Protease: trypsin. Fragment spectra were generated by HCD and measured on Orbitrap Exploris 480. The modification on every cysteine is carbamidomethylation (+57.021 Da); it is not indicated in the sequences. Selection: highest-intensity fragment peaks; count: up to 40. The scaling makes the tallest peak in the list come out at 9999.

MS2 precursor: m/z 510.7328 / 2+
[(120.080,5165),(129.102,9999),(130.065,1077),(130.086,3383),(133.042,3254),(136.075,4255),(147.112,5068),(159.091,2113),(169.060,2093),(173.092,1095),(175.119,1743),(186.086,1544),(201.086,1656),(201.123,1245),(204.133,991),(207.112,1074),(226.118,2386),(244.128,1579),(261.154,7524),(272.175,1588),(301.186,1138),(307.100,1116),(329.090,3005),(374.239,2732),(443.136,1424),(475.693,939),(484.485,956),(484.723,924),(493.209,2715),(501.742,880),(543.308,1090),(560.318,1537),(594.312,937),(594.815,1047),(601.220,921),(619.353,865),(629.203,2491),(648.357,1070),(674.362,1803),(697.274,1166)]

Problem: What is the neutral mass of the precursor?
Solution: 1019.451 Da; that is (m/z − 1.00728) times 2.

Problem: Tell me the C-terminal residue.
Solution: K, lysine.

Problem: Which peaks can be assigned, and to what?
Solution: 129.10: y1-H2O, 130.09: y1-NH3, 133.04: Imm-C(cam), 147.11: y1, 159.09: Imm-W, 169.06: b2-H2O, 244.13: y2-NH3, 261.15: y2, 329.09: b3-H2O, 374.24: y3, 443.14: b4-H2O, 560.32: y4, 674.36: y5

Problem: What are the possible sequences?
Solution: EGCNWLNK, 99%

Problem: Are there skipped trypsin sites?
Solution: No, none.

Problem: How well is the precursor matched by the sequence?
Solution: Computed m/z 510.7320, giving +1.5 ppm error.